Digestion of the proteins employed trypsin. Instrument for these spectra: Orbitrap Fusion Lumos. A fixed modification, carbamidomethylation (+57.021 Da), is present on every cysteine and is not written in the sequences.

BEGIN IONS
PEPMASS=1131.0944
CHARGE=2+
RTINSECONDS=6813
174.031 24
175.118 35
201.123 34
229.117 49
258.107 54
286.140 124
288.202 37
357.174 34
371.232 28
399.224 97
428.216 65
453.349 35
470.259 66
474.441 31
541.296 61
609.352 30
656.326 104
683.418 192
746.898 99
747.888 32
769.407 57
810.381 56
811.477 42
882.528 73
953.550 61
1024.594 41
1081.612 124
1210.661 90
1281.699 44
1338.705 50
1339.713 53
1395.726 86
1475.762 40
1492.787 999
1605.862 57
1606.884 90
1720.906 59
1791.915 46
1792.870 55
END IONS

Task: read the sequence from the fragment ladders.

The precursor ion (m/z 1131.0944, charge 2+) has a neutral mass of 2260.174 Da.

Take water plus a proton (19.018) as the start and read the y series from the C-terminus:
y1 175.118: +156.100 = R
y2 288.202: +113.084 = L/I
y ion 683.418: +395.216 = an unread stretch
y ion 811.477: +128.059 = Q
y ion 882.528: +71.051 = A
y ion 953.550: +71.022 = A
y ion 1024.594: +71.044 = A
y ion 1081.612: +57.018 = G
y ion 1210.661: +129.049 = E
y ion 1281.699: +71.038 = A
y ion 1338.705: +57.006 = G
y ion 1395.726: +57.021 = G
y ion 1492.787: +97.061 = P
y ion 1605.862: +113.075 = L/I
y ion 1720.906: +115.044 = D
Interval from the last y ion to the full peptide (MH+): 540.28 = an unread stretch

Take a proton (1.007) as the start and read the b series from the N-terminus:
b2 229.117: +228.110 = a gap that fits D + L/I, or E + V, or M + P (order open)
b3 286.140: +57.023 = G
b4 399.224: +113.084 = L/I
b5 470.259: +71.035 = A
b6 541.296: +71.037 = A
b7 656.326: +115.030 = D
b8 769.407: +113.081 = L/I

Together the steps give <228.110>GLAADLPGGAEGAAAQ<395.216>LR, with each open stretch written as its mass. Any L could be I.

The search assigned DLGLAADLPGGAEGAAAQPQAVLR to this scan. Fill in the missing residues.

228.110 = DL (calculated 228.111)
395.216 = PQAV (calculated 395.217)
Total: 2260.181 Da calculated, 2260.174 Da from the precursor.

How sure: 0.99
Assigned peaks: [(175.118, "y1"), (201.123, "a2"), (229.117, "b2"), (258.107, "AAD internal"), (286.140, "b3"), (288.202, "y2"), (399.224, "b4"), (470.259, "b5"), (541.296, "b6"), (656.326, "b7"), (683.418, "y6"), (746.898, "y16 2+"), (769.407, "b8"), (811.477, "y7"), (882.528, "y8"), (953.550, "y9"), (1024.594, "y10"), (1081.612, "y11"), (1210.661, "y12"), (1281.699, "y13"), (1338.705, "y14"), (1339.713, "y14 iso1"), (1395.726, "y15"), (1475.762, "y16-NH3"), (1492.787, "y16"), (1605.862, "y17"), (1720.906, "y18"), (1791.915, "y19")]